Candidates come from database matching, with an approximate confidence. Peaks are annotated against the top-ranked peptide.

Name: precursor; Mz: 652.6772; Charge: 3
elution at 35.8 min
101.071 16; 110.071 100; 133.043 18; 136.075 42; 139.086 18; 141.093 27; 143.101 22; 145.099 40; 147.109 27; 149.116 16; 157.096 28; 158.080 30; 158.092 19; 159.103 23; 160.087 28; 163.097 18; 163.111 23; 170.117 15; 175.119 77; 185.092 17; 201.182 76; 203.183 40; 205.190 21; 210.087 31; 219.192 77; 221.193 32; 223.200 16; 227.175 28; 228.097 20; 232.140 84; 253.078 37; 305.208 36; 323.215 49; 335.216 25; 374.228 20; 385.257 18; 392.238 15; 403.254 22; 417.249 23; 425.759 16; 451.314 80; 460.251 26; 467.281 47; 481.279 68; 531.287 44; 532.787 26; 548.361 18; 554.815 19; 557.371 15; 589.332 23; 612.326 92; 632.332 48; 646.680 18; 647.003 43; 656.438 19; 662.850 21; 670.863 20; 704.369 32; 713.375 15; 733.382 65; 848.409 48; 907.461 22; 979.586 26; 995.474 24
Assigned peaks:
175.119 y1
232.140 y2
460.251 y4
531.287 y5
632.332 y6
733.382 y7
848.409 y8
995.474 y9
417.249 b4²⁺
481.279 b5²⁺
554.815 b6²⁺
612.326 b7²⁺
662.850 b8²⁺
713.375 b9²⁺
158.092 y1-NH3
557.371 b2-NH3
656.438 b3-NH3
704.369 b9-H2O²⁺
646.680 precursor-H2O³⁺
647.003 precursor-NH3³⁺
101.071 imm. Q
133.043 imm. C(cam)
Rank 1: (itraq8)-RLVC(cam)QFDTTAVEGR 0.99
Modified residues: an iTRAQ 8-plex tag on the N-terminus and carbamidomethylation on C4
Monoisotopic mass: 1955.0201 Da
Matched intensity: 39%
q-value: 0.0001
From protein: Protein mesh (C7M84_003489, A0A423TMW9)
Protein positions: 250-263
Cleavage: one end was not made by the enzyme
Order not fixed by the main ion series: R1-C4, V11-E12

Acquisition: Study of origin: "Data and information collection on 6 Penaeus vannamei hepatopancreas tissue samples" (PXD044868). Organism of origin: Penaeus vannamei. For digestion, trypsin was used. Spectra from Q Exactive HF.